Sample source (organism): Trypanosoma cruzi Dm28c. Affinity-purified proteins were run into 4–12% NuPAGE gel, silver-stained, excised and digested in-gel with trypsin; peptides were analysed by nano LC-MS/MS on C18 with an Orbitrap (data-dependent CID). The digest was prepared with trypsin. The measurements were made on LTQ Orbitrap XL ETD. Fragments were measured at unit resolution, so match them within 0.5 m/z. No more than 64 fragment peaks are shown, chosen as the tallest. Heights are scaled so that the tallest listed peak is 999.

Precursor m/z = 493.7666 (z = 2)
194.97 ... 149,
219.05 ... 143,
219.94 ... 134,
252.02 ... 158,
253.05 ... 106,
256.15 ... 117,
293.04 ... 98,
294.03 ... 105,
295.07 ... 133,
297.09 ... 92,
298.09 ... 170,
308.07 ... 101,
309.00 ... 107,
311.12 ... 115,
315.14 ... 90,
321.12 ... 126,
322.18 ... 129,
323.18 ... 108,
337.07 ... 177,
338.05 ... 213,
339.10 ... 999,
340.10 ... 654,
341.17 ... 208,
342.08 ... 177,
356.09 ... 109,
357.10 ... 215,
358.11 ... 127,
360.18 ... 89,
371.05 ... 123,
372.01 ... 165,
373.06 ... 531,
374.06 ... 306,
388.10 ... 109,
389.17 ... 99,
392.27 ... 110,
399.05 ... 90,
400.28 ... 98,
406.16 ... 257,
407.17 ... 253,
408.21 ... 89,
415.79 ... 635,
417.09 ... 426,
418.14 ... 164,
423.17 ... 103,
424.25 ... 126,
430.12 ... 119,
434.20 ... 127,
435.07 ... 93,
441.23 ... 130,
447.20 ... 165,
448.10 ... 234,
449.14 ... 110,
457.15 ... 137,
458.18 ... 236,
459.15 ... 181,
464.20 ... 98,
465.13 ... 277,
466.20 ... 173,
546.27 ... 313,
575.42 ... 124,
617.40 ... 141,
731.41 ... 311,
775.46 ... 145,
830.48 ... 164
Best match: GVVNAEELR (0.99)
Elemental formula: C41H71N13O15; Calculated monoisotopic mass: 985.5193 Da; Error: -0.6 ppm; Matched intensity: 22%; Protein: Phosphoribulokinase/uridine kinase domain-containing protein (TCDM_05145, V5AZD0); Organism: Trypanosoma cruzi; Measured neutral mass: 985.519 Da; Residues whose order the peaks leave open: G1-V2, E7-R9
Identified fragments:
- 417.09: y(3)
- 546.27: y(4)
- 617.40: y(5)
- 731.41: y(6)
- 830.48: y(7)
- 415.79: y(7)^2
- 256.15: b(3)
- 441.23: b(5)
- 423.17: b(5)-18
- 424.25: b(5)-17
- 418.14: y(3) M+1